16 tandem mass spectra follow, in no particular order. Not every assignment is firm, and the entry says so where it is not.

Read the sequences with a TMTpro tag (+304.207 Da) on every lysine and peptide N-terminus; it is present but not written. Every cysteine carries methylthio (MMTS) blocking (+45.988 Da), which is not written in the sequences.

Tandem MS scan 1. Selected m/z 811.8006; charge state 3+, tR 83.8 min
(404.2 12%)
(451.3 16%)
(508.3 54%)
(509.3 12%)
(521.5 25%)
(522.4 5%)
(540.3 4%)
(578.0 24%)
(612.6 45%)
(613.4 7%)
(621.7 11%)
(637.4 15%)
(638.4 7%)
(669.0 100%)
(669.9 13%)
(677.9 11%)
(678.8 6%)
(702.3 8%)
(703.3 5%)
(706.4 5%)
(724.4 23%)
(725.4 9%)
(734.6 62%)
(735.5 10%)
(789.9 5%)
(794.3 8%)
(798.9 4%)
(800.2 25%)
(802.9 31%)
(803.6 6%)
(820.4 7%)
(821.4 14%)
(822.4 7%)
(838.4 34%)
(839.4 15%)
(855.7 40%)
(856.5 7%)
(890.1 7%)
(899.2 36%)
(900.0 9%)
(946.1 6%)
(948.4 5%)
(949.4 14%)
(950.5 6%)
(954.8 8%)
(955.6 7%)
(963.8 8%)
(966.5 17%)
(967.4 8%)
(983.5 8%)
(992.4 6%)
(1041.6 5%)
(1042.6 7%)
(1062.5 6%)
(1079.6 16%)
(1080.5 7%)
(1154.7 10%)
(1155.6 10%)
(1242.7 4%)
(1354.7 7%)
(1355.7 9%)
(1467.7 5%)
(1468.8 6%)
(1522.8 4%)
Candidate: VSPNPELLSLLQNSEGK
Estimated probability: 99%
Alternatives: none in contention
Matched intensity: 77%
Fragment matches:
y1: 451.3
y2: 508.3
y3: 637.4
y4: 724.4
y5: 838.4
y6: 966.5
y7: 1079.6
y7²⁺: 540.3
b1: 404.2
b4: 702.3
b7: 1041.6
b7²⁺: 521.5
b8: 1154.7
b8²⁺: 578.0
b9²⁺: 621.7
b10: 1354.7
b10²⁺: 677.9
b11: 1467.7
b11²⁺: 734.6
b13²⁺: 855.7
b14²⁺: 899.2
b15²⁺: 963.8
y4-H2O: 706.4
y5-H2O: 820.4
y5-NH3: 821.4
y6-H2O: 948.4
y6-NH3: 949.4
y7-NH3: 1062.5
b9-H2O²⁺: 612.6
b10-H2O²⁺: 669.0
b14-H2O²⁺: 890.1
y2 13C: 509.3
y3 13C: 638.4
y4 13C: 725.4
y5-NH3 13C: 822.4
y5 13C: 839.4
y6-NH3 13C: 950.5
y6 13C: 967.4
y7 13C: 1080.5

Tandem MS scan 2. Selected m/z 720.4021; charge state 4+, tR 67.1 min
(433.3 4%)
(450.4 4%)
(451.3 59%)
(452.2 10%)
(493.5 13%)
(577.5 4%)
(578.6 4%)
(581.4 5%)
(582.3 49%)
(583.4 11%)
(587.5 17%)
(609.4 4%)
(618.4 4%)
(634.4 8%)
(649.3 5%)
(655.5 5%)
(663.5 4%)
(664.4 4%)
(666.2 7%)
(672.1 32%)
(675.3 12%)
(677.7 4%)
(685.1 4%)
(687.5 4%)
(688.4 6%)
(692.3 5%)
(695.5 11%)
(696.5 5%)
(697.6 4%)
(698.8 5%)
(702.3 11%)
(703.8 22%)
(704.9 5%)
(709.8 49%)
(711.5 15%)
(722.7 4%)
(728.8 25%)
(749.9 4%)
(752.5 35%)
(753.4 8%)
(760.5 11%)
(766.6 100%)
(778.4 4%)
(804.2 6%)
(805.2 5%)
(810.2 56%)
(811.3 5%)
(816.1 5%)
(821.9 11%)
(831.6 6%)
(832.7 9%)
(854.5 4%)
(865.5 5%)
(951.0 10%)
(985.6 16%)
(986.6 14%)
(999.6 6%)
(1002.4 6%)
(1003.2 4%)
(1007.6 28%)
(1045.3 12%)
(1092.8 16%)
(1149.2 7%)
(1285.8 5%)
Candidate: KSSGAGGGSGSGGSGSGGLIGLMK
Estimated probability: 99%
Alternatives: none in contention
Matched intensity: 33%
Fragment matches:
y1: 451.3
y2: 582.3
y3: 695.5
y4: 752.5
y5: 865.5
b9²⁺: 649.3
b12²⁺: 749.9
b13²⁺: 778.4
b14²⁺: 821.9
b18²⁺: 951.0
b19²⁺: 1007.6
b22²⁺: 1149.2
y8 or b21²⁺: 1092.8
y1 13C: 452.2
y2 13C: 583.4
y3 13C: 696.5
y4 13C: 753.4

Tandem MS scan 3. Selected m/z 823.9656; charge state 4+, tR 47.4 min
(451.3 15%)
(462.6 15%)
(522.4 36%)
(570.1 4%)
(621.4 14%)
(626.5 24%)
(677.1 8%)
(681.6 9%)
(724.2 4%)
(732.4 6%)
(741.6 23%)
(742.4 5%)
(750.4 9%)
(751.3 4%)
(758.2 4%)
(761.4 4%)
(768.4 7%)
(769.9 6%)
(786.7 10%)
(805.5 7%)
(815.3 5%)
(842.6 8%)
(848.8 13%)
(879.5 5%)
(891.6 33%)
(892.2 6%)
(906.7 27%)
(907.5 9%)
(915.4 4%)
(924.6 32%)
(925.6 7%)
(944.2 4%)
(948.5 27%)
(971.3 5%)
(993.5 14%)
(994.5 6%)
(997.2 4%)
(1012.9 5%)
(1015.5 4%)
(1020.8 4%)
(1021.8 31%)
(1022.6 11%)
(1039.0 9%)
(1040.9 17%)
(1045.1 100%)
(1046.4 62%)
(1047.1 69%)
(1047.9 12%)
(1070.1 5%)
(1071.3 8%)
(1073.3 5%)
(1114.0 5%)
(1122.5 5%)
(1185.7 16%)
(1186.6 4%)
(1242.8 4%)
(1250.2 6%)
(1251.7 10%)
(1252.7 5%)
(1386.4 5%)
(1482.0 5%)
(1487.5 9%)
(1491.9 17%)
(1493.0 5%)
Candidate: GKEGSALTEGAKEEGGEEVAK
Estimated probability: 99%
Alternatives: none in contention
Matched intensity: 49%
Fragment matches:
y1: 451.3
y2: 522.4
y3: 621.4
y4: 750.4
y5: 879.5
y7: 993.5
y8: 1122.5
y10²⁺: 842.6
y12²⁺: 906.7
y13²⁺: 971.3
y18²⁺: 1185.7
y19²⁺: 1250.2
b3²⁺: 462.6
b7: 1251.7
b8²⁺: 677.1
b9²⁺: 741.6
b10²⁺: 769.9
b15³⁺: 786.7
b17³⁺: 848.8
b18³⁺: 891.6
b19²⁺: 1386.4
b19³⁺: 924.6
b20³⁺: 948.5
b7²⁺ or y9²⁺: 626.5
y14³⁺ or b12³⁺: 681.6
b12²⁺ or y14²⁺: 1021.8
y4 13C: 751.3
y7 13C: 994.5
b7 13C: 1252.7

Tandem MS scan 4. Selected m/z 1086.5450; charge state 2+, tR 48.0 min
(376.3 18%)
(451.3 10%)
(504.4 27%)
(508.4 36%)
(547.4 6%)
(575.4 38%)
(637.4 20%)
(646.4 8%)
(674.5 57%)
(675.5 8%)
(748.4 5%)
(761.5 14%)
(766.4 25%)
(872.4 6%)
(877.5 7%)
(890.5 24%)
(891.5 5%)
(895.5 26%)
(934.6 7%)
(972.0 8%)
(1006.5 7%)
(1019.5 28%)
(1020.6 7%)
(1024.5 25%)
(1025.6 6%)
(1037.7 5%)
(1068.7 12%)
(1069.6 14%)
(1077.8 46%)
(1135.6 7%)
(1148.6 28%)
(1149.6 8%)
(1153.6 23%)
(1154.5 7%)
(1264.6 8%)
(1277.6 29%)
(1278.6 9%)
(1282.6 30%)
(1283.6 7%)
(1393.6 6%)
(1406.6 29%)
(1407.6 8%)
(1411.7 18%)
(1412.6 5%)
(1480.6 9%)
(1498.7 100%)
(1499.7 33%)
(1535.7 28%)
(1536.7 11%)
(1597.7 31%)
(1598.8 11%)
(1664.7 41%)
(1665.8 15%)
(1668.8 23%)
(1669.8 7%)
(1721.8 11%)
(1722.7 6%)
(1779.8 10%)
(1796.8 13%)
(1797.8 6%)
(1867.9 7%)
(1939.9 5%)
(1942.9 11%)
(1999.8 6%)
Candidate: AQAVSEEEEEEEGK
Estimated probability: 99%
Alternatives: none in contention
Matched intensity: 93%
Fragment matches:
y1: 451.3
y2: 508.4
y3: 637.4
y4: 766.4
y5: 895.5
y6: 1024.5
y7: 1153.6
y8: 1282.6
y9: 1411.7
y10: 1498.7
y11: 1597.7
y12: 1668.8
y13: 1796.8
b1: 376.3
b2: 504.4
b3: 575.4
b4: 674.5
b5: 761.5
b6: 890.5
b7: 1019.5
b8: 1148.6
b9: 1277.6
b10: 1406.6
b11: 1535.7
b12: 1664.7
b13: 1721.8
y4-H2O: 748.4
y5-H2O: 877.5
y6-H2O: 1006.5
y7-H2O: 1135.6
y8-H2O: 1264.6
y9-H2O: 1393.6
y10-H2O: 1480.6
y13-NH3: 1779.8
b6-H2O: 872.4
a3: 547.4
a4: 646.4
p-H2O²⁺: 1077.8
b4 13C: 675.5
b6 13C: 891.5
b7 13C: 1020.6
y6 13C: 1025.6
b8 13C: 1149.6
y7 13C: 1154.5
b9 13C: 1278.6
y8 13C: 1283.6
b10 13C: 1407.6
y9 13C: 1412.6
y10 13C: 1499.7
b11 13C: 1536.7
y11 13C: 1598.8
b12 13C: 1665.8
y12 13C: 1669.8
b13 13C: 1722.7
y13 13C: 1797.8

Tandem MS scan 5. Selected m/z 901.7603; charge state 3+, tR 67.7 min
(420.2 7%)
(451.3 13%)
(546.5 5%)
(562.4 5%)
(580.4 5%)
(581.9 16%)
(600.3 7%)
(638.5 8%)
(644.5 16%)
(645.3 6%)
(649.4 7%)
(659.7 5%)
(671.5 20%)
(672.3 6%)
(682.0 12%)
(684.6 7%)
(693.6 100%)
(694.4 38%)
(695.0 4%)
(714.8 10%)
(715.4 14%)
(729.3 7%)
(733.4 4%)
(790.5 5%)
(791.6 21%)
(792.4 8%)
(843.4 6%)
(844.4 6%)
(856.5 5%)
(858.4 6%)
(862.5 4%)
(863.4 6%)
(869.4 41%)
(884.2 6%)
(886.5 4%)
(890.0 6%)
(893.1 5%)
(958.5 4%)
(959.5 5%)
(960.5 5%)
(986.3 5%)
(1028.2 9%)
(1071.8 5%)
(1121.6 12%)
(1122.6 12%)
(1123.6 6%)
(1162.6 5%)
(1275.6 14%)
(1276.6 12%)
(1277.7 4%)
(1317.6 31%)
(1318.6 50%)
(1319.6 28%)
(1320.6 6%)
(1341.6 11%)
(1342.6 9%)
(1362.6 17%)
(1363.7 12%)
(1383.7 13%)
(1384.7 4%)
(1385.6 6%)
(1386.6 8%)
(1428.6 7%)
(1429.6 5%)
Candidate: AEDIENDALSPEEQEECK
Estimated probability: 99%
Alternatives: none in contention
Matched intensity: 28%
Fragment matches:
y1: 451.3
y2: 600.3
y3: 729.3
y4: 858.4
y8: 1341.6
y8²⁺: 671.5
y9: 1428.6
y9²⁺: 714.8
b4: 733.4
b5: 862.5
b8: 1162.6
b8²⁺: 581.9
b9: 1275.6
b9²⁺: 638.5
b10: 1362.6
b10²⁺: 682.0
b5-H2O: 844.4
b6-H2O: 958.5
b6-NH3: 959.5
b9 13C: 1276.6
y8 13C: 1342.6
b10 13C: 1363.7
y9 13C: 1429.6

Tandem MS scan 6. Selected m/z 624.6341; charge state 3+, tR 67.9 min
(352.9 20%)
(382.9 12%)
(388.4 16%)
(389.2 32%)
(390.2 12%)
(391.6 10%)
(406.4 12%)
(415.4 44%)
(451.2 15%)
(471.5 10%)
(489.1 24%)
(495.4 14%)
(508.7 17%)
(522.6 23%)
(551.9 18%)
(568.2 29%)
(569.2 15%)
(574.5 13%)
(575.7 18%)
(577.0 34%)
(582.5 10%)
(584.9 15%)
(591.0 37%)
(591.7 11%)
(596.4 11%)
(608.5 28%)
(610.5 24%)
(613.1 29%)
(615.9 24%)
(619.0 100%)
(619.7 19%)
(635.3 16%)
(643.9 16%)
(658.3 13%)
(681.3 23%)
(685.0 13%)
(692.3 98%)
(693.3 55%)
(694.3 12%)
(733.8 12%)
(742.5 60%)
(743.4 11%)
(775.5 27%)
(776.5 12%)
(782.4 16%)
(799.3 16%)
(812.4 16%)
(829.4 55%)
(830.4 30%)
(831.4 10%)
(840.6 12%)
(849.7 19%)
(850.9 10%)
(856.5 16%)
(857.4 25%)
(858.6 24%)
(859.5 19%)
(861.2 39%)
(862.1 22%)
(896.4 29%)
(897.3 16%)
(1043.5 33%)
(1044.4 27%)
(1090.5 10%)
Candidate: NCLTNFHGMDLTR
Estimated probability: 99%
Alternatives: none in contention
Matched intensity: 42%
Fragment matches:
y3: 389.2
y5: 635.3
y6: 692.3
y7: 829.4
y7²⁺: 415.4
y9: 1090.5
y10²⁺: 596.4
b2: 568.2
b3: 681.3
b4: 782.4
b5: 896.4
b6: 1043.5
b7²⁺: 591.0
b9²⁺: 685.0
b10²⁺: 742.5
y6 13C: 693.3
y7 13C: 830.4
b5 13C: 897.3
b6 13C: 1044.4

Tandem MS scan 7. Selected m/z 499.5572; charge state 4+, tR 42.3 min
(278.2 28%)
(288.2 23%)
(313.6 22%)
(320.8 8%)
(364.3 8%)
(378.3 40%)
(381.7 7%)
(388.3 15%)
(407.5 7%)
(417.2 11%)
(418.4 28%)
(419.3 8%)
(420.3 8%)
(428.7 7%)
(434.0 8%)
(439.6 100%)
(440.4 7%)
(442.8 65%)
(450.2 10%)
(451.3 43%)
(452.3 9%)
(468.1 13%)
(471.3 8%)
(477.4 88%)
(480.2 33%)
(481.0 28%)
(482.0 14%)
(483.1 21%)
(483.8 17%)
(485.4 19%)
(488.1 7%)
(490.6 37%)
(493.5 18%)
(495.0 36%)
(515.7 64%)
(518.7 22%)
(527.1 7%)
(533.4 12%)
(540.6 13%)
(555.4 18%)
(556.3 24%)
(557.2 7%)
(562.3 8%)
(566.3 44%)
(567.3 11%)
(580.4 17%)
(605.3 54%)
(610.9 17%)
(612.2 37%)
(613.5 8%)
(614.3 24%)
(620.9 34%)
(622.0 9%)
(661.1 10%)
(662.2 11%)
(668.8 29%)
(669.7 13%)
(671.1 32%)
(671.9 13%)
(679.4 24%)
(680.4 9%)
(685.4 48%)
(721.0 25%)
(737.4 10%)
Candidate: IHAEEKLDK
Estimated probability: 99%
Alternatives: none in contention
Matched intensity: 38%
Fragment matches:
y1: 451.3
y2: 566.3
y3: 679.4
y4²⁺: 556.3
y5²⁺: 620.9
y6²⁺: 685.4
y7²⁺: 721.0
b1: 418.4
b2: 555.4
b2²⁺: 278.2
b4²⁺: 378.3
b5²⁺: 442.8
b8³⁺: 515.7
p-H2O⁴⁺: 495.0
b1 13C: 419.3
y1 13C: 452.3
y2 13C: 567.3
y3 13C: 680.4

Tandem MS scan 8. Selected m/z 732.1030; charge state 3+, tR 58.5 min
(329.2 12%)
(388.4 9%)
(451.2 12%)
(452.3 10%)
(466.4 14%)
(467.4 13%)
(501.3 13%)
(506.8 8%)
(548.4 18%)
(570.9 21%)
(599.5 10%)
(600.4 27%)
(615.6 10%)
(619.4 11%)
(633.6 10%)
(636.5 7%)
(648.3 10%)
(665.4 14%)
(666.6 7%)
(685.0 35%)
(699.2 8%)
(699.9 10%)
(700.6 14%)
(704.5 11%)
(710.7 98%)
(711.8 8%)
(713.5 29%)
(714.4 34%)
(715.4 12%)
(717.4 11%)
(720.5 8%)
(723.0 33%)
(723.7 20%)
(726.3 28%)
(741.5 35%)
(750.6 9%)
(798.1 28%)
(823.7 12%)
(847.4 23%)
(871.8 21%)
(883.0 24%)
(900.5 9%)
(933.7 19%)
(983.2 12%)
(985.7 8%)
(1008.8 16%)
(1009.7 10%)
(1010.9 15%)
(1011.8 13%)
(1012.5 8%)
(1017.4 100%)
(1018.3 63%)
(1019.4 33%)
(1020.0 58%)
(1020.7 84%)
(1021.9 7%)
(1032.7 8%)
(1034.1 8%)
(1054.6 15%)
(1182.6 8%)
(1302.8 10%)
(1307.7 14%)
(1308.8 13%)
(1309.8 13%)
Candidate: FKQQGGNIIVATPGR
Estimated probability: 99%
Alternatives: none in contention
Matched intensity: 28%
Fragment matches:
y3: 329.2
y5: 501.3
y6: 600.4
y7: 713.5
y11: 1054.6
y12: 1182.6
b3: 1012.5
b3²⁺: 506.8
b4²⁺: 570.9
b5²⁺: 599.5
b7²⁺: 685.0
b8²⁺: 741.5
b9²⁺: 798.1
b10²⁺: 847.4
b11²⁺: 883.0
b12²⁺: 933.7
b14²⁺: 1010.9
p-H2O³⁺: 726.3

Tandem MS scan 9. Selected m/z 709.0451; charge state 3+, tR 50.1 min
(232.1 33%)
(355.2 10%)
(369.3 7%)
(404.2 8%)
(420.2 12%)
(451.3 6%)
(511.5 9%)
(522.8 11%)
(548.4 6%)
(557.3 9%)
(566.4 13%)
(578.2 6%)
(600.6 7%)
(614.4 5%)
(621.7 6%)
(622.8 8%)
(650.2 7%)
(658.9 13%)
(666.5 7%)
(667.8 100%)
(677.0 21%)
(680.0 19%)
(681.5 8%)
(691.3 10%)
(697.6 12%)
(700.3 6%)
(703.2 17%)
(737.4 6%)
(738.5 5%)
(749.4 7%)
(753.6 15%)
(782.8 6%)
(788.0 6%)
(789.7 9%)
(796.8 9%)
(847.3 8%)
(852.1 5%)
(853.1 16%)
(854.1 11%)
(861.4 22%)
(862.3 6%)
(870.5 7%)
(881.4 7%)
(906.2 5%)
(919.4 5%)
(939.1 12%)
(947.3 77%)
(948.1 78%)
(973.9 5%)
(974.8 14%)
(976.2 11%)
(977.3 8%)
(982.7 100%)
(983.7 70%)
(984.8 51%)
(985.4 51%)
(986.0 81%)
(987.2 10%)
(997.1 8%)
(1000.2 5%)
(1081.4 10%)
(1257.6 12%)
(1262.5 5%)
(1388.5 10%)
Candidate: KSGYSLNFSEGDGR
Estimated probability: 99%
Alternatives: none in contention
Matched intensity: 24%
Fragment matches:
y2: 232.1
y4: 404.2
y10: 1081.4
y13: 1388.5
b1: 737.4
b1²⁺: 369.3
b4²⁺: 522.8
b5²⁺: 566.4
b7²⁺: 680.0
b8²⁺: 753.6
b9²⁺: 796.8
b10²⁺: 861.4
b12²⁺: 947.3
b13²⁺: 976.2
y7-H2O: 749.4
b9-H2O²⁺: 788.0
p-H2O³⁺: 703.2

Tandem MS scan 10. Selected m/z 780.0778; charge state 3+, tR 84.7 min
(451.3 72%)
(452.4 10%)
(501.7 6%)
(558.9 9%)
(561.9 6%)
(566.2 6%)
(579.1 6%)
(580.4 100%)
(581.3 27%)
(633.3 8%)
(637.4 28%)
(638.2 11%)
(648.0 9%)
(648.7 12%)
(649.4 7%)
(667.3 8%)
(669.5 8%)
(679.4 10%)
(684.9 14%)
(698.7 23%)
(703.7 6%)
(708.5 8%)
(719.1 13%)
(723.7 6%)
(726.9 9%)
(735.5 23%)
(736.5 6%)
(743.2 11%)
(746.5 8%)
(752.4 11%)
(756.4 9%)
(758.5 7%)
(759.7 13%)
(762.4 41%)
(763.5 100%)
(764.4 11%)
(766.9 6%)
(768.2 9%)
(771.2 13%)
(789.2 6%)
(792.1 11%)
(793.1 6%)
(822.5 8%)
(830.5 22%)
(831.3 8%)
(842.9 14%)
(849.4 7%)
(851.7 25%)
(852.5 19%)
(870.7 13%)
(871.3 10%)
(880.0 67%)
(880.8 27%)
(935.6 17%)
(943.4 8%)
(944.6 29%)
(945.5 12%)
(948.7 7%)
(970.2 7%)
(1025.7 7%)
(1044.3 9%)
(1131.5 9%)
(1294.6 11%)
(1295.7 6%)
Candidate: VILLDGSEYTCDVEK
Estimated probability: 99%
Alternatives: none in contention
Matched intensity: 41%
Fragment matches:
y1: 451.3
y2: 580.4
y3: 679.4
y5: 943.4
y6: 1044.3
b7²⁺: 501.7
b8: 1131.5
b9: 1294.6
b9²⁺: 648.0
b10²⁺: 698.7
b12²⁺: 830.5
b13²⁺: 880.0
b14²⁺: 944.6
b14-H2O²⁺: 935.6
y1 13C: 452.4
y2 13C: 581.3
b9 13C: 1295.7

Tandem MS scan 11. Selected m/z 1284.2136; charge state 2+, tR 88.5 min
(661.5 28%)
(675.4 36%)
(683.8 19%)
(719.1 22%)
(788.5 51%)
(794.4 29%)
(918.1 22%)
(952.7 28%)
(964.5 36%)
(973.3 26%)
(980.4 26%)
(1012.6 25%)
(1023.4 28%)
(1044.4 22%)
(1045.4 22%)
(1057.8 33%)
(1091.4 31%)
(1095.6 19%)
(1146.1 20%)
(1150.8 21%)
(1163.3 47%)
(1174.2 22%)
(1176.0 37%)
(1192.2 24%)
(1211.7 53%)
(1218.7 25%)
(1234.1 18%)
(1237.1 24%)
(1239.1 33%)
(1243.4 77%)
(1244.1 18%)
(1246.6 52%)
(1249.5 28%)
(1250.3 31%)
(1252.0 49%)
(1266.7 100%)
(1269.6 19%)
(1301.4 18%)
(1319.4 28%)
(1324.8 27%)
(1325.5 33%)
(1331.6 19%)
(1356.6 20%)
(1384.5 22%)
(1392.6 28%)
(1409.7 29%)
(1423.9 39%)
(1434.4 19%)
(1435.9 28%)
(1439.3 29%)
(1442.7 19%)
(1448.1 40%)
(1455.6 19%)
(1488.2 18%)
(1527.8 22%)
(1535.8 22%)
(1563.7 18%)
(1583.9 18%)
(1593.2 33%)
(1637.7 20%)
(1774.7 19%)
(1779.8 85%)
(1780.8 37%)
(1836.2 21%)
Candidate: ISLGLPVGAVINCADNTGAK
Estimated probability: 90%
Alternatives: none in contention
Matched intensity: 25%
Fragment matches:
y5: 794.4
y7: 980.4
y9: 1243.4
y10: 1356.6
y11: 1455.6
y13: 1583.9
y15: 1779.8
b4: 675.4
b5: 788.5
b10: 1211.7
b11: 1324.8
y15 13C: 1780.8

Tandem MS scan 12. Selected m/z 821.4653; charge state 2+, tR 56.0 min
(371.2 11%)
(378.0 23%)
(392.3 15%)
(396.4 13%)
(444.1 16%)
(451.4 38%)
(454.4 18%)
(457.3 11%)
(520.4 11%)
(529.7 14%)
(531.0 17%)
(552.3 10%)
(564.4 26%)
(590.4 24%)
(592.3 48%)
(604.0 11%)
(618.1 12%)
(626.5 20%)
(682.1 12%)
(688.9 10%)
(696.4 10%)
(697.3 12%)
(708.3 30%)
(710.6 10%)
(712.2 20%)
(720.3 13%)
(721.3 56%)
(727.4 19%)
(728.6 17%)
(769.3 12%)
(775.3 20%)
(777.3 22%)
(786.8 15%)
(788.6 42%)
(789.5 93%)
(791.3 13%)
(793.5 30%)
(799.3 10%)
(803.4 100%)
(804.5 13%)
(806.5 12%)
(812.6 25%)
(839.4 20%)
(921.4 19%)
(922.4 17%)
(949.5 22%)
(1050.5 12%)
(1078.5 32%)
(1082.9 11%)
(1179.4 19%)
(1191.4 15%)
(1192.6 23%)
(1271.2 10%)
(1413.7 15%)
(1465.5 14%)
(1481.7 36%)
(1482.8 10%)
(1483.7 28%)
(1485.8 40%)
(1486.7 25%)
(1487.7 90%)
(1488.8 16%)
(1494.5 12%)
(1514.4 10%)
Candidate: SAEEVEEIK
Estimated probability: 85%
Alternatives: another sequence or form (confidence 15%)
Matched intensity: 23%
Fragment matches:
y1: 451.4
y2: 564.4
y5: 921.4
y6: 1050.5
y7²⁺: 590.4
b1: 392.3
b3: 592.3
b4: 721.3
b6: 949.5
b7: 1078.5
b8: 1191.4
p-H2O²⁺: 812.6

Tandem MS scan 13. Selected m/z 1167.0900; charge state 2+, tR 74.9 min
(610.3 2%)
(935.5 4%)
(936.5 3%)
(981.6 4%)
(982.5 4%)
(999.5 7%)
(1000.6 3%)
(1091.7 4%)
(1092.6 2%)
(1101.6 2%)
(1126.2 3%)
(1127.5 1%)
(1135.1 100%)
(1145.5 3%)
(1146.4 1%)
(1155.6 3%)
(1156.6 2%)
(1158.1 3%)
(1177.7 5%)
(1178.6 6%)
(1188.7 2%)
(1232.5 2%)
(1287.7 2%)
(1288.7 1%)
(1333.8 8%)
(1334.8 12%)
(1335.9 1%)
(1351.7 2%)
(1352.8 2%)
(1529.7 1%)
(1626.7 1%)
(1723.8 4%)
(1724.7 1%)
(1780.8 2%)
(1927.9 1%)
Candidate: TFGPPPSLSPGAFSYSSSSR
Estimated probability: 90%
Alternatives: none in contention
Matched intensity: 10%
Fragment matches:
y11: 1145.5
y12: 1232.5
y17: 1723.8
y19: 1927.9
b3: 610.3
b8: 1101.6
b9: 1188.7
p-H2O²⁺: 1158.1
y11 13C: 1146.4
y17 13C: 1724.7

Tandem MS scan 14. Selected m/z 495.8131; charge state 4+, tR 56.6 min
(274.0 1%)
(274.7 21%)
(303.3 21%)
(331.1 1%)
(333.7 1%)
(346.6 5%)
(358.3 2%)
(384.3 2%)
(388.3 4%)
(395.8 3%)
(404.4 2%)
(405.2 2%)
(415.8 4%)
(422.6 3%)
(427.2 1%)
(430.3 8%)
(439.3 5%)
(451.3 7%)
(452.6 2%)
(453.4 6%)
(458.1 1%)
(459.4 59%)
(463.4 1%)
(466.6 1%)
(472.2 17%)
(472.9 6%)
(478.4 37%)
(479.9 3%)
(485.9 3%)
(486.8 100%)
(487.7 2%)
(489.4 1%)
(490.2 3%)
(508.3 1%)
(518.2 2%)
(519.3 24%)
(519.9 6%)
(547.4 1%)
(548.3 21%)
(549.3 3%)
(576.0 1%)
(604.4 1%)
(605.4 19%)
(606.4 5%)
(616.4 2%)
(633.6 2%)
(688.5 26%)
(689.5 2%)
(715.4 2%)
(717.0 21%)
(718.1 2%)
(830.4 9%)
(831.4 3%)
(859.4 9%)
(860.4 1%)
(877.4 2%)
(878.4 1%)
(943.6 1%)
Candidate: VPDVDIKGPK
Estimated probability: 99%
Alternatives: none in contention
Matched intensity: 40%
Fragment matches:
y1: 451.3
y2: 548.3
y2²⁺: 274.7
y3: 605.4
y3²⁺: 303.3
y4²⁺: 519.3
b5: 830.4
b5²⁺: 415.8
b6²⁺: 472.2
b7²⁺: 688.5
b8²⁺: 717.0
y2 13C: 549.3
y3 13C: 606.4
b5 13C: 831.4

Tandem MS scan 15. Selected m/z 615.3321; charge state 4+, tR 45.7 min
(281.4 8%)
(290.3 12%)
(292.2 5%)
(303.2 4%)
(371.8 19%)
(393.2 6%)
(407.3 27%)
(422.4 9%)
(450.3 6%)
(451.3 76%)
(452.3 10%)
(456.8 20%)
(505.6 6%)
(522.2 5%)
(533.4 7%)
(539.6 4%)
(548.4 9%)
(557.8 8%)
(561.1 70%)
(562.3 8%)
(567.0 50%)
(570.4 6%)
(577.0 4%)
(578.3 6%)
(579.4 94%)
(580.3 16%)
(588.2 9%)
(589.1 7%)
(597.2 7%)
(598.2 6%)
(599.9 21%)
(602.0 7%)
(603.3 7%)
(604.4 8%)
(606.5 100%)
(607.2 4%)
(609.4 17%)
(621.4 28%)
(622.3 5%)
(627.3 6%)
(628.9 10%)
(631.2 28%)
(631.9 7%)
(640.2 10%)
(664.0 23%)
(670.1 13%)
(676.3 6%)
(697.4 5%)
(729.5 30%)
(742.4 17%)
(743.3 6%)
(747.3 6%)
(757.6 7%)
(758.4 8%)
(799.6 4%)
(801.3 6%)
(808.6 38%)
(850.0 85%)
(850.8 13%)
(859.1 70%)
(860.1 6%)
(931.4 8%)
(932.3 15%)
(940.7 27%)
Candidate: LREDENAEPVGTTYQK
Estimated probability: 90%
Alternatives: none in contention
Matched intensity: 52%
Fragment matches:
y1: 451.3
y2: 579.4
y2²⁺: 290.3
y3: 742.4
y3²⁺: 371.8
y4²⁺: 422.4
y9²⁺: 664.0
b7²⁺: 567.0
b8²⁺: 631.2
b10²⁺: 729.5
b12²⁺: 808.6
b13²⁺: 859.1
b14²⁺: 940.7
b13-H2O²⁺: 850.0
y1 13C: 452.3
y2 13C: 580.3
y3 13C: 743.3

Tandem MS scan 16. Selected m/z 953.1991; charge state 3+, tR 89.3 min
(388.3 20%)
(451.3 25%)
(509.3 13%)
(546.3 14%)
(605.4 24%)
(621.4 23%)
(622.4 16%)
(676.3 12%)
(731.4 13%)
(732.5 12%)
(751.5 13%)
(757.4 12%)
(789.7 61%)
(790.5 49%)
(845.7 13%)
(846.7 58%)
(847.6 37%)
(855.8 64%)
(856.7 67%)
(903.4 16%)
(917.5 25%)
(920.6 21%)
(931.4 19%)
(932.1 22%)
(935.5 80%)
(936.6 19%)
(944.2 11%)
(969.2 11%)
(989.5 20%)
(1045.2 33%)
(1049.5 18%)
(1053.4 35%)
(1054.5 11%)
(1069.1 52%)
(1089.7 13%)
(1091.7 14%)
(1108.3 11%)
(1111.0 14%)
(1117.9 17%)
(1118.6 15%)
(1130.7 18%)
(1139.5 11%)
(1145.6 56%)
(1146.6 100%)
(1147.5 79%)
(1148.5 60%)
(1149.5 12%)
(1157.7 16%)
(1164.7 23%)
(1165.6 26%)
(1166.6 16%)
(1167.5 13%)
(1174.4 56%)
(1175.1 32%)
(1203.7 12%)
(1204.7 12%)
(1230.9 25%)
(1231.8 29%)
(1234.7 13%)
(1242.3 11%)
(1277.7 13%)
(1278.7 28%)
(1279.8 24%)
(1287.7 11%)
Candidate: M[+15.9949]DVNVGDIDIEGPEGKLK
Estimated probability: 55%
Alternatives: another sequence or form (confidence 45%)
Fragment matches:
y1: 451.3
y17²⁺: 1203.7
b8: 1164.7
b15²⁺: 931.4
y2-H2O: 546.3
b12²⁺ or y9²⁺: 789.7
y16²⁺ or b8-H2O: 1146.6

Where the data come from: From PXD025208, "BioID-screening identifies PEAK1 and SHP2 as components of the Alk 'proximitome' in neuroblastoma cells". The sample derives from Homo sapiens. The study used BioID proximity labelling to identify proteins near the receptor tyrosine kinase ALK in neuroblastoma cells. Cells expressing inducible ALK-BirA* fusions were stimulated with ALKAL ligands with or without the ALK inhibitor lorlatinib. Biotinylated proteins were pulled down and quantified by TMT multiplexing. Sample details: strain: neuroblastoma cell line expressing inducible ALK-BirA*; material: cells; extract: streptavidin pull-down of biotinylated proteins. The proteins had been digested by trypsin. The mass spectrometer used was Orbitrap Fusion Lumos, with CID as the fragmentation method. Expect fragment mass errors of up to 0.5 m/z.